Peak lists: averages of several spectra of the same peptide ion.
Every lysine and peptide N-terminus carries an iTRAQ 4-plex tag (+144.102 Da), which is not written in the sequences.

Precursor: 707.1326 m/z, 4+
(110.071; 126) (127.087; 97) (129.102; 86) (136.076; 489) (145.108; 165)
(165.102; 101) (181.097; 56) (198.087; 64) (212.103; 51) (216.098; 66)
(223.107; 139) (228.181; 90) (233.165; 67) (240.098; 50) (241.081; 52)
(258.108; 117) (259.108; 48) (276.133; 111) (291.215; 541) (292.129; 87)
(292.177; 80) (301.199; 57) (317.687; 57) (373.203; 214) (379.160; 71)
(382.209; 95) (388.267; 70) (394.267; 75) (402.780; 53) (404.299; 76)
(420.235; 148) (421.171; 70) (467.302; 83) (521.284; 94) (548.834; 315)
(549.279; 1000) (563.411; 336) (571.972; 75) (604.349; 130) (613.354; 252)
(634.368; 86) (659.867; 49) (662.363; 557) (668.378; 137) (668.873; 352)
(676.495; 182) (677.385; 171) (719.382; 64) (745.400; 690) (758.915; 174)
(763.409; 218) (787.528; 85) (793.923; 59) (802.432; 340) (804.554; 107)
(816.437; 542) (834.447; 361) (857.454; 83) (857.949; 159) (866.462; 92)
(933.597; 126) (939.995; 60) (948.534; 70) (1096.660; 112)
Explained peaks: immonium Y at 136.076, intact tag at 145.108, int. QS-H2O at 198.087, int. QS at 216.098, int. QE-H2O at 240.098, int. QE at 258.108, int. QE isotope at 259.108, int. FQ at 276.133, y1 at 291.215, int. YQ at 292.129, b1 at 292.177, int. QSY at 379.160, y4-NH3++ at 394.267, y4++ at 402.780, b2 at 420.235, int. YQE at 421.171, y5++ at 467.302, a3 at 521.284, y6++ at 548.834, b3 at 549.279, y2 at 563.411, y7-H2O++ at 604.349, y7++ at 613.354, a4 at 634.368, b4 at 662.363, y8-H2O++ at 668.378, y8-NH3++ at 668.873, y3 at 676.495, y8++ at 677.385, b5-H2O at 745.400, y9++ at 758.915, b5 at 763.409, y4-NH3 at 787.528, y10-NH3++ at 793.923, y10++ at 802.432, y4 at 804.554, b6-H2O at 816.437, b6 at 834.447, y11-H2O++ at 857.454, y11-NH3++ at 857.949, y11++ at 866.462, y5 at 933.597, y12++ at 939.995, y6 at 1096.660
Peptide: FQEITALFQSYQEYEQLKK (prob. 99%)
Mods: only the fixed ones
Monoisotopic mass: 2824.5013 Da
Intensity explained: 84%
Stretches of unproven order: none

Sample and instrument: The biological source of the sample is Plasmodium falciparum. Fragmentation by HCD.